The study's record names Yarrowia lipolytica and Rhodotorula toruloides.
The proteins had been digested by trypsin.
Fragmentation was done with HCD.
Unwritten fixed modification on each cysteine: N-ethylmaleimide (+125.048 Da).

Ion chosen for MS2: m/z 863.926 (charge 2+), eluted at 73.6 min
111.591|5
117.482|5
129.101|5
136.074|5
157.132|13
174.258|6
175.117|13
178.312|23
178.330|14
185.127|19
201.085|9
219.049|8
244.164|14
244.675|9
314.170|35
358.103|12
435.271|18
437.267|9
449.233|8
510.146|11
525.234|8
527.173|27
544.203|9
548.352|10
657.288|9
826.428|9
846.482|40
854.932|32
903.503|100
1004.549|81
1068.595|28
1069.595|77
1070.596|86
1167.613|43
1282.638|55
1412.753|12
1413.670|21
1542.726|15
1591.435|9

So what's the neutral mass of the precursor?
Evaluating 2 × (m/z − 1.00728) gives 1725.837 Da.

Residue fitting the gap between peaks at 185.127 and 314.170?
Observed difference: 129.043. Matching residue: glutamate (E). Residue mass: 129.043.

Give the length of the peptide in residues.
15 residues long.

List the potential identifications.
LAEMDYTGPNSIFIR [high, 99%]

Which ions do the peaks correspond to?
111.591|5 none
117.482|5 none
129.101|5 none
136.074|5 immonium Y
157.132|13 a2
174.258|6 none
175.117|13 y1
178.312|23 none
178.330|14 none
185.127|19 b2
201.085|9 int. AE
219.049|8 none
244.164|14 none
244.675|9 none
314.170|35 b3
358.103|12 none
435.271|18 y3
437.267|9 none
449.233|8 none
510.146|11 none
525.234|8 none
527.173|27 none
544.203|9 none
548.352|10 y4
657.288|9 none
826.428|9 none
846.482|40 y7
854.932|32 none
903.503|100 y8
1004.549|81 y9
1068.595|28 none
1069.595|77 none
1070.596|86 none
1167.613|43 y10
1282.638|55 y11
1412.753|12 none
1413.670|21 y12
1542.726|15 y13
1591.435|9 none

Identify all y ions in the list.
y1, y3, y4, y7, y8, y9, y10, y11, y12 and y13.

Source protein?
RHTO0S16e00210g1_1 (RHTO0S_16e00210g, A0A061BJF0, Rhodotorula toruloides), residues 325 to 339; the same sequence is also encoded elsewhere (other genes: 2).

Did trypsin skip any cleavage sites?
It has none.

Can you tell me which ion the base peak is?
The ion y8 gives the peak at m/z 903.503; it corresponds to the last 8 residues (GPNSIFIR), charge 1+.